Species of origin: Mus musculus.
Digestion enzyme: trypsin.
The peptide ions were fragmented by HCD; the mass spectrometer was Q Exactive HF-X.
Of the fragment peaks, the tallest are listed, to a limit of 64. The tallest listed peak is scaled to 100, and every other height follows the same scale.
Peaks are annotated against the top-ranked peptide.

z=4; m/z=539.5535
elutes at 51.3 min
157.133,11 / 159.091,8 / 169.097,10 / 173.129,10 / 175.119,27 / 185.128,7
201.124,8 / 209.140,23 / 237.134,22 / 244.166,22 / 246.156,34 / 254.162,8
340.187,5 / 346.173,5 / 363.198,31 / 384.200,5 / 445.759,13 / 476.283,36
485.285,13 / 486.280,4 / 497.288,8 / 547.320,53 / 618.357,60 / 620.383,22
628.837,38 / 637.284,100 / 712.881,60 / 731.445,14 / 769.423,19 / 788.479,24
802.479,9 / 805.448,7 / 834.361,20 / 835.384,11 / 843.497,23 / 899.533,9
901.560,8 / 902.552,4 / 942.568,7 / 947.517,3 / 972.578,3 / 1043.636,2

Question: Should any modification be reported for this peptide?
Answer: Negative.

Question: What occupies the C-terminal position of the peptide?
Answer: It is arginine (R).

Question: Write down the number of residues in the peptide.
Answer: It contains 20 residues.

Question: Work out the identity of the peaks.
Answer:
157.133: int AL-CO
169.097: int PA
173.129: int LS-CO
175.119: y1
185.128: int AL
201.124: int LS
237.134: b2-NH3
254.162: b2
346.173: y3-NH3
363.198: y3
476.283: y4
547.320: y5
618.357: y6
620.383: int PRPAVV
628.837: b11 2+
637.284: b5
712.881: b13 2+
731.445: y7
769.423: b14 2+
802.479: y8
899.533: y9

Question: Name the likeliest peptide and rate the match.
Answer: RPHMDPRPAVVPALAALSTR
Estimated confidence: 0.99
Runners-up: n/a

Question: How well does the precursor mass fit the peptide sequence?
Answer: Taking 539.5534 as the calculated m/z, the error equals +0.2 ppm.